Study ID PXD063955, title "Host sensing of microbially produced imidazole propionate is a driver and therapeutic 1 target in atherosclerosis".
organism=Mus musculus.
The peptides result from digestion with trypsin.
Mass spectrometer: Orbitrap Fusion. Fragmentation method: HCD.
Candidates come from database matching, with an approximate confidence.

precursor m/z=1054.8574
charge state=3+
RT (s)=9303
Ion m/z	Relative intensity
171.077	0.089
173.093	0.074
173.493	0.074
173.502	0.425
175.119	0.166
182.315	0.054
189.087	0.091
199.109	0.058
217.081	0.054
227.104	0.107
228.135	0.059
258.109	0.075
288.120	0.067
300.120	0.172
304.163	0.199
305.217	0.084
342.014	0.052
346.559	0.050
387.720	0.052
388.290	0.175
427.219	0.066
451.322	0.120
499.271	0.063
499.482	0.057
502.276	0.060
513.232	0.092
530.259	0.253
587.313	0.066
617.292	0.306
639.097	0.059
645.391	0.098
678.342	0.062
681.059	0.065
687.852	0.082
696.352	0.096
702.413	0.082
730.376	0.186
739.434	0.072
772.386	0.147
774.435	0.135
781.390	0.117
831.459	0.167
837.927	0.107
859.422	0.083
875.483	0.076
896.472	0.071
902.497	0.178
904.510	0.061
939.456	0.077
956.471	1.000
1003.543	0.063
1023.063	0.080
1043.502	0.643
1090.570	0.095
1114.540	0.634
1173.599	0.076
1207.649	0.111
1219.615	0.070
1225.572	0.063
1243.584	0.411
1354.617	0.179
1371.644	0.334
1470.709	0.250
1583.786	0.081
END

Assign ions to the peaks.
b2-H2O (171.08), int. TA (173.09), y1 (175.12), b2 (189.09), int. PE-CO (199.11), int. SE (217.08), int. PE (227.10), int. VQ (228.14), int. QE (258.11), int. SEA (288.12), b3-H2O (300.12), y2 (304.16), tag ion (305.22), int. SPEL (427.22), y4-NH3 (513.23), y4 (530.26), y5 (617.29), int. PDK(tmtpro) (645.39), b11 2+ (696.35), int. GPDK(tmtpro) (702.41), y6 (730.38), int. PDK(tmtpro)E (774.44), b13-H2O 2+ (781.39), b14-H2O 2+ (837.93), y7 (859.42), int. PDK(tmtpro)ET (875.48), b15 2+ (896.47), y8 (956.47), y9 (1043.50), b8 (1090.57), y10 (1114.54), b9 (1219.62), y11-H2O (1225.57), y11 (1243.58), y12-NH3 (1354.62), y12 (1371.64), y13 (1470.71), y14 (1583.79)

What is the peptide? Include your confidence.
TSEAGPDK(tmtpro)ETASTLVQEASPELSPEER, 0.99